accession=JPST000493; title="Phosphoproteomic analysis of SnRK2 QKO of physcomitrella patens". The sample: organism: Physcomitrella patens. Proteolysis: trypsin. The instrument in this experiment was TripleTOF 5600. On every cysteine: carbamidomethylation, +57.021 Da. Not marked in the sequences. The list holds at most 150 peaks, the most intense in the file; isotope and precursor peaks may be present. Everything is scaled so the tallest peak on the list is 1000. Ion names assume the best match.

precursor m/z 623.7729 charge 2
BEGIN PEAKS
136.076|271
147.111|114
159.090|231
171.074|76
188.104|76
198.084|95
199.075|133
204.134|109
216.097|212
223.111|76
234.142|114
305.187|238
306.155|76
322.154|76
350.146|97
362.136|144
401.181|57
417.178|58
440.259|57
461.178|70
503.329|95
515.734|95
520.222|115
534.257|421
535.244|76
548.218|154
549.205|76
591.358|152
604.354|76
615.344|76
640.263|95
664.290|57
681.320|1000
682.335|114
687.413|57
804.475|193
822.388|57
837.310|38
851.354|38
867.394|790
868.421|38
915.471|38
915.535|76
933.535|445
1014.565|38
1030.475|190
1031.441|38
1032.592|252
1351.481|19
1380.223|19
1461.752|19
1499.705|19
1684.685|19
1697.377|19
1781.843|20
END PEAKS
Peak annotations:
y1	147.111
y2	204.134
y3	305.187
y5	534.257
y6	681.320
y7	867.394
y8	1030.475
y8^2	515.734
y6-17	664.290
b2-18	199.075
b3-18	362.136
b4-18	548.218
imm Y	136.076
imm W	159.090
Potential peptides: {"ESYWFNDTGK": "high, 99%"}
Molecular formula: C57H75N13O19 | Theoretical neutral mass: 1245.5302 Da | Explained intensity: 53% | Bonds covered: 7 of 9 | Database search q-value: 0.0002